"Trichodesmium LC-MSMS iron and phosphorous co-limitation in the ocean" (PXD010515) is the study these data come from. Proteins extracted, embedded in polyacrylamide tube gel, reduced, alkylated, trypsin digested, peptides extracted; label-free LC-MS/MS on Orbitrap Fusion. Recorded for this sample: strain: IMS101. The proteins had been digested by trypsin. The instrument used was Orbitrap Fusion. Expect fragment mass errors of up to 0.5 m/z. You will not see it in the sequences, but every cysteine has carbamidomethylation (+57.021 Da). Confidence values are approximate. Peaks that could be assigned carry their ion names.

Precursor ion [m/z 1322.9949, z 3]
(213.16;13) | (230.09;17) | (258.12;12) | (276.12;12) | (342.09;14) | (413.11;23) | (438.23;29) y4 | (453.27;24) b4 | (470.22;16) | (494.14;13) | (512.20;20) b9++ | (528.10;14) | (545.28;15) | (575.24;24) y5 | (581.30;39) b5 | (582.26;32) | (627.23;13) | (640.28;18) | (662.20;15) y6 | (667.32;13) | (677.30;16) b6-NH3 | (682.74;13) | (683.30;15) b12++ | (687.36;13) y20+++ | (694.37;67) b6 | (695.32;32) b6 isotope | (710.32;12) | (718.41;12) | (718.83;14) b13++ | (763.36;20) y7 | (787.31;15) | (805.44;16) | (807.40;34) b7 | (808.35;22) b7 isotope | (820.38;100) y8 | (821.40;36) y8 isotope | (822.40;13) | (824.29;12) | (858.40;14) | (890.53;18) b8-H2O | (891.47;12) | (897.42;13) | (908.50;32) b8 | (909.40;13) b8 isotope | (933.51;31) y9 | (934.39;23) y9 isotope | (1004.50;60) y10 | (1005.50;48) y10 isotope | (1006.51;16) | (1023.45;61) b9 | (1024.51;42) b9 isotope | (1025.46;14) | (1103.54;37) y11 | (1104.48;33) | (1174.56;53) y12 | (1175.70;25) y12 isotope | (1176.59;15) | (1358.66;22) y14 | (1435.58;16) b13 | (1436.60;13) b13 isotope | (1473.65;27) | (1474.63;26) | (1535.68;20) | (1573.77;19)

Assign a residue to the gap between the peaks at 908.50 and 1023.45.
Spacing 114.95 -> aspartate (D), residue mass 115.03.

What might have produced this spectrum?
LSHDQLLTDPDEAVQFVEQTQVDALAVAIGTSHGAYK
Probability correct: 0.99

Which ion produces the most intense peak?
m/z 820.38 is identified as y8, representing the last 8 residues (GTSHGAYK), charge 1+.